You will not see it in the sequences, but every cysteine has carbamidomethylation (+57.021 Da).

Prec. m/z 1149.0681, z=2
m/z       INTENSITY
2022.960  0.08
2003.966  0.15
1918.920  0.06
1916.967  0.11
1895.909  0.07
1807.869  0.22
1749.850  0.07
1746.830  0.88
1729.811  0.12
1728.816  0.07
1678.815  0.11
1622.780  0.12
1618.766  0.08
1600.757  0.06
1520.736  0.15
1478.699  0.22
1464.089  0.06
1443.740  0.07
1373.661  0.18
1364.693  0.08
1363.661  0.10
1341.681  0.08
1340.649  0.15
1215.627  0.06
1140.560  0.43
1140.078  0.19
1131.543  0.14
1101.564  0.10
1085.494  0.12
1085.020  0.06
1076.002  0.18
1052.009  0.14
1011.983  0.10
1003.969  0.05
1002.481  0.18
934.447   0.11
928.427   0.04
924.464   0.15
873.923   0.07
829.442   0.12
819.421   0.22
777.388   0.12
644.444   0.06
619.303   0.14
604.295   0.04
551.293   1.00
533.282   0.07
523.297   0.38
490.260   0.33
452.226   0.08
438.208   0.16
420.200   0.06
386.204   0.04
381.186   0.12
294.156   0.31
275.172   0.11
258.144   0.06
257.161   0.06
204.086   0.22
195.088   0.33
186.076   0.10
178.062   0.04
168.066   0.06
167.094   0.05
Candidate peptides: {"GHVSGLPEFPARDDSIESQQK": "fairly high"}
Elemental formula: C98H153N29O35
Precursor mass error: +5.8 ppm
Intensity explained: 74%
Protein: Uncharacterized protein (A0A7M7Q3P4)
Taxon: Nasonia vitripennis
Precursor neutral mass: 2296.122 Da
Labelled peaks: [(167.094, "a2"), (195.088, "b2"), (257.161, "y2-H2O"), (258.144, "y2-NH3"), (275.172, "y2"), (294.156, "b3"), (381.186, "b4"), (386.204, "y3-NH3"), (420.200, "b5-H2O"), (438.208, "b5"), (490.260, "y4"), (523.297, "a6"), (533.282, "b6-H2O"), (551.293, "b6"), (619.303, "y5"), (777.388, "b8"), (819.421, "y7"), (873.923, "y15²⁺"), (924.464, "b9"), (934.447, "y8"), (1002.481, "y18²⁺"), (1011.983, "b19²⁺"), (1052.009, "y19²⁺"), (1076.002, "b20²⁺"), (1140.560, "prec-NH3²⁺"), (1363.661, "b13"), (1373.661, "y12"), (1478.699, "b14"), (1520.736, "y13"), (1678.815, "b16"), (1728.816, "y15-H2O"), (1729.811, "y15-NH3"), (1746.830, "y15"), (1807.869, "b17"), (2003.966, "y18"), (2022.960, "b19")]

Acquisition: Biological source: Nasonia vitripennis. Digested with trypsin. Spectra from Q Exactive HF.